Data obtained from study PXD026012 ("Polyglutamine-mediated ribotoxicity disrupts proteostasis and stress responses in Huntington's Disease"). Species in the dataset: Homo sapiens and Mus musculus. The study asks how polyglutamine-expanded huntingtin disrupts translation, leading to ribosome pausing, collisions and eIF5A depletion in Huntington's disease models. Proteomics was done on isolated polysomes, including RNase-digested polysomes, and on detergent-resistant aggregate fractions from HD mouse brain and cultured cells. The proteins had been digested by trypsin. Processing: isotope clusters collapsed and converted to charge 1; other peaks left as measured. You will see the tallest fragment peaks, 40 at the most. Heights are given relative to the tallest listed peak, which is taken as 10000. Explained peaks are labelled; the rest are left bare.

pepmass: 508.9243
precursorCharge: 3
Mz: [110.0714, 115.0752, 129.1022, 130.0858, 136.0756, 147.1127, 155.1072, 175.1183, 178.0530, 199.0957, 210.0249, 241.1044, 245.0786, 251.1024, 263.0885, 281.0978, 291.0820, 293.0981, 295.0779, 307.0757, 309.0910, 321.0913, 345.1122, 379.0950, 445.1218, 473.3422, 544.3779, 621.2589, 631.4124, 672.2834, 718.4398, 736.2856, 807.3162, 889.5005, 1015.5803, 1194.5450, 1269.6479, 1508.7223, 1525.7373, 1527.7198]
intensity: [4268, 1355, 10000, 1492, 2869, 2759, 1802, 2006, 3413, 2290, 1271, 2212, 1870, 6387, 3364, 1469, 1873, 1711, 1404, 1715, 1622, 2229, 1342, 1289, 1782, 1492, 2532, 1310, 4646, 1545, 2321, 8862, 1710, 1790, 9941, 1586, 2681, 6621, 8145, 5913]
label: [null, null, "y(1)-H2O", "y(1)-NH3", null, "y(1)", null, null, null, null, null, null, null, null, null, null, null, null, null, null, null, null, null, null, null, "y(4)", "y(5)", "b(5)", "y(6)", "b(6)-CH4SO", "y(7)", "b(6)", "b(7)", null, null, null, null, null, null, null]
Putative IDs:
1. KM(ox)DETDASSAVKVK (confident)
Elemental formula: C62H109N17O25S; Precursor mass error: +0.6 ppm; Share of listed intensity explained: 31%; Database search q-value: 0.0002; Precursor neutral mass: 1523.751 Da; Order not fixed by the main ion series: K1-T5, V11-V13